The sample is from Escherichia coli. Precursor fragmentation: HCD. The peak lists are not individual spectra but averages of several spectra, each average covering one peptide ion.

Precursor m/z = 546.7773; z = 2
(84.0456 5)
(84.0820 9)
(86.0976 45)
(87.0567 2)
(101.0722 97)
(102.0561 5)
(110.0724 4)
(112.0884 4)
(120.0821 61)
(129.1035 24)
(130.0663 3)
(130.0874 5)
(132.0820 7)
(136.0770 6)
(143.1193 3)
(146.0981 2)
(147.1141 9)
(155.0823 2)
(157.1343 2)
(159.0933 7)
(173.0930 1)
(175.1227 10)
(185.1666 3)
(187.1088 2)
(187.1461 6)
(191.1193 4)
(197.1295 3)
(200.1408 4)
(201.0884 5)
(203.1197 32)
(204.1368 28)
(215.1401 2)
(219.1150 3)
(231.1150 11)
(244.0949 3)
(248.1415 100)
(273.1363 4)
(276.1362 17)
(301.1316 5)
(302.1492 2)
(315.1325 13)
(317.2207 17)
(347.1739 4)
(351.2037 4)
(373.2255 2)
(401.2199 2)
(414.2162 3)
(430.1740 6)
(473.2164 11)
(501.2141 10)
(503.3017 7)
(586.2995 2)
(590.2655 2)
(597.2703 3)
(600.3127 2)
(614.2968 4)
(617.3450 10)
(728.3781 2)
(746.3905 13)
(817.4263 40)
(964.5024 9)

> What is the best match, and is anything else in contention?
[+57.0215]-AFAENWLGK
Certainty: 99%
Alternative assignments: none close

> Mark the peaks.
[(147.1141, "y1+"), (204.1368, "y2+"), (317.2207, "y3+"), (503.3017, "y4+"), (617.3450, "y5+"), (746.3905, "y6+"), (817.4263, "y7+"), (964.5024, "y8+"), (276.1362, "b2+"), (347.1739, "b3+"), (590.2655, "b5+"), (129.1035, "y1-H2O+"), (130.0874, "y1-NH3+"), (187.1088, "y2-NH3+"), (600.3127, "y5-NH3+"), (728.3781, "y6-H2O+"), (101.0722, "a1+"), (248.1415, "a2+"), (173.0930, "int(AE-CO)"), (191.1193, "int(FA-CO)"), (201.0884, "int(AE)"), (219.1150, "int(FA)"), (244.0949, "int(EN)"), (273.1363, "int(NW-CO)"), (301.1316, "int(NW)"), (315.1325, "int(AEN)"), (414.2162, "int(NWL)"), (430.1740, "int(ENW)"), (501.2141, "int(AENW)"), (84.0456, "imm. E-H2O"), (84.0820, "imm. K-NH3"), (86.0976, "imm. L/I"), (87.0567, "imm. N"), (102.0561, "imm. E"), (120.0821, "imm. F"), (159.0933, "imm. W")]

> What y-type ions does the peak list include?
y1, y2, y3, y4, y5, y6, y7 and y8.

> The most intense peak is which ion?
The signal at m/z 248.1415 corresponds to a2+, namely the first 2 residues (AF), charge 1+, minus CO.